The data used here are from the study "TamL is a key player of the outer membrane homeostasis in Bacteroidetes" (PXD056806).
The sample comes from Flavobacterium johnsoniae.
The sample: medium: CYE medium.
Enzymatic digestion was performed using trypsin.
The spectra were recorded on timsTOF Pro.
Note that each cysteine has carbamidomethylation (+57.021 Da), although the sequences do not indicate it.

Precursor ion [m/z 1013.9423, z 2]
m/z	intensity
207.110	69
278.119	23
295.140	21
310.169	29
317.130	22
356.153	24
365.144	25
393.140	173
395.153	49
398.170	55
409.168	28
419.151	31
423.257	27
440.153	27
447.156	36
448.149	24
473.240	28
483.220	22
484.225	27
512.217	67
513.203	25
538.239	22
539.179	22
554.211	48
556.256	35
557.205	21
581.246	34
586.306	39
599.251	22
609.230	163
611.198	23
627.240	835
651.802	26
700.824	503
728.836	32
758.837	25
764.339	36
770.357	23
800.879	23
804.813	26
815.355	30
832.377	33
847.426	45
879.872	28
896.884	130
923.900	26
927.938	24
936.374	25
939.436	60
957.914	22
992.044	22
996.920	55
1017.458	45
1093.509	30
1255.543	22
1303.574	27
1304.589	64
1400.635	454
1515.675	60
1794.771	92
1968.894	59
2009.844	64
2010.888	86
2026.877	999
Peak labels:
a2: 207.110
YND internal: 393.140
b3: 398.170
y3: 423.257
b4: 512.217
PPDED internal: 554.211
b5-H2O: 609.230
b5: 627.240
y11++: 700.824
y13++: 815.355
y6: 847.426
y14++: 896.884
b8: 936.374
y10: 1303.574
y11: 1400.635
y12: 1515.675
parent: 2026.877
Possible peptides:
  AYYNDPPDEDNFYLYK	0.99
PTMs: none
Share of listed intensity explained: 70%
Backbone bonds with an ion: 8 of 15
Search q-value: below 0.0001
Measured neutral mass: 2025.870 Da
Residues whose order the peaks leave open: A1-Y2, P7-D8, E9-D10, N11-Y13, L14-K16